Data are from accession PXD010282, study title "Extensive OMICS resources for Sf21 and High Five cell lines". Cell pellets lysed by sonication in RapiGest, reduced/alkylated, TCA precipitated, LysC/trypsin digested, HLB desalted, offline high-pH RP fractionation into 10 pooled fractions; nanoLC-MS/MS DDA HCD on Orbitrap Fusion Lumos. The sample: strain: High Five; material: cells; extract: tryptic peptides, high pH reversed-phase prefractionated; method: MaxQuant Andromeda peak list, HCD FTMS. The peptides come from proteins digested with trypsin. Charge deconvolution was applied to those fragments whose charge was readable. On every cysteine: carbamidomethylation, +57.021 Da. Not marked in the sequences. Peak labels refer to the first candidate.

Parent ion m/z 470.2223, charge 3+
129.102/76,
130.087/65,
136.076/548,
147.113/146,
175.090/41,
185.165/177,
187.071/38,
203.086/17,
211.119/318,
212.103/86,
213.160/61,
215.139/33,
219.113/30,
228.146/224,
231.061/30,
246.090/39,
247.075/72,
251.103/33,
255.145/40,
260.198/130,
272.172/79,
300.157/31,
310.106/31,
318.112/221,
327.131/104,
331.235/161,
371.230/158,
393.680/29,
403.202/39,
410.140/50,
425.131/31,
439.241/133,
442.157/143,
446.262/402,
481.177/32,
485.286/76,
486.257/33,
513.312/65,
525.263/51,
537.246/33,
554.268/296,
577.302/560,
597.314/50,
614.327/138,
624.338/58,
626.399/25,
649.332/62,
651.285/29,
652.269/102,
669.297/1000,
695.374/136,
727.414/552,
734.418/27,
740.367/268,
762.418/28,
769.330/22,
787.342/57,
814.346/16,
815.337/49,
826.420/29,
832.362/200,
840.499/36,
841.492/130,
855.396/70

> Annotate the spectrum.
129.102  y1-H2O
130.087  y1-NH3
136.076  imm(Y)
147.113  y1
187.071  internal-DA
211.119  b2-NH3
212.103  internal-PN
228.146  b2
231.061  internal-DD
247.075  internal-MD
260.198  y2
300.157  internal-DAL
318.112  internal-MDA
327.131  internal-PND
331.235  y3
410.140  internal-DYM
439.241  b4
442.157  internal-PNDD
446.262  y4
481.177  internal-YMDA
537.246  b5-NH3
554.268  b5
577.302  y5
651.285  b6-H2O
652.269  b6-NH3
669.297  b6
740.367  y6
814.346  b7-H2O
815.337  b7-NH3
832.362  b7
855.396  y7

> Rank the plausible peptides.
ARPNDDYMDALK
Chance of being right: 99%